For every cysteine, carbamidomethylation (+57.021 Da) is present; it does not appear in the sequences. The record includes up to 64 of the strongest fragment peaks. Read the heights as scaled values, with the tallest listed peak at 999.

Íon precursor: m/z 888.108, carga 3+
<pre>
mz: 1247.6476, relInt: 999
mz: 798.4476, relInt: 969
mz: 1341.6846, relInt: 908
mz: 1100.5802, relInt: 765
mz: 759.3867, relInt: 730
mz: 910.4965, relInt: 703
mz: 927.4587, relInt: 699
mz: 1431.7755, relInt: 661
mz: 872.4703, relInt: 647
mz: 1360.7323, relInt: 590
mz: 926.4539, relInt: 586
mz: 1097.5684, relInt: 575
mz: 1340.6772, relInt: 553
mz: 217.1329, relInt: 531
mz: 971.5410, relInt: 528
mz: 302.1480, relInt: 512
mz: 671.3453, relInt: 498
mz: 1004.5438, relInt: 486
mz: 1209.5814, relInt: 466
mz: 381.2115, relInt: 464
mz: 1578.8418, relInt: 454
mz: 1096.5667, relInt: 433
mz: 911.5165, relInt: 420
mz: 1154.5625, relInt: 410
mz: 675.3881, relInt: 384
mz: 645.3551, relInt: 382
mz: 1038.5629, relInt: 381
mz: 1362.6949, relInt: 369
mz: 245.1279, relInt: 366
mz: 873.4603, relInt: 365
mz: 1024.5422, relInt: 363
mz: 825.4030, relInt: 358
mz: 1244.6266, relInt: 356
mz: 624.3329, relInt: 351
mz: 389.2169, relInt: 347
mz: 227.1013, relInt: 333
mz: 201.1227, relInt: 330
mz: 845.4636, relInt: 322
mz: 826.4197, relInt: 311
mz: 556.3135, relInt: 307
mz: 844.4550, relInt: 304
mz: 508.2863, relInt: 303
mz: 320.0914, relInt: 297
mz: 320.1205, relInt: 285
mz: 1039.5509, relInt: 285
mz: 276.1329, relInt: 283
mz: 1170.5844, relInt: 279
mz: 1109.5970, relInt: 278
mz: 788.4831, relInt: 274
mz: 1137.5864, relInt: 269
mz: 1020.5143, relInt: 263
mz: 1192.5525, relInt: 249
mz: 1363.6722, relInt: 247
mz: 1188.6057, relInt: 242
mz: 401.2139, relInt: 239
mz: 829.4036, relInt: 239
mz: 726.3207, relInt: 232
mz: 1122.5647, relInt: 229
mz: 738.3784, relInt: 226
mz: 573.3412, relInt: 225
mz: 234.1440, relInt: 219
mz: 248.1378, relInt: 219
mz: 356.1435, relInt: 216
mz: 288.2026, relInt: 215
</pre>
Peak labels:
1247.6476 → y10
1100.5802 → y9
759.3867 → y6
1431.7755 → y12
872.4703 → y7
1360.7323 → y11
971.5410 → y8
1578.8418 → y13
624.3329 → y10++
508.2863 → y4
320.0914 → int. GM[Oxidation]D
276.1329 → a3
1122.5647 → y19++
Peptide matches: {"VGM[Oxidation]DSTTVNYFALFEVINHSFVR": 0.99}
Monoisotopic mass: 2661.2897 Da | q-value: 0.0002 | Protein's organism: Mus musculus | Measured neutral mass: 2661.302 Da | Order not shown by the fragments: V1-D4, S5-Y10, N18-H19, S20-R23

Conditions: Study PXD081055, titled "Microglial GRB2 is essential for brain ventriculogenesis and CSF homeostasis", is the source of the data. Sample from Mus musculus. Sample conditions: material: whole brain; genotype: wild type (Grb2 fl/fl control). The protein sample was treated with trypsin for digestion. The spectra come from Q Exactive Plus, and fragmentation was by HCD.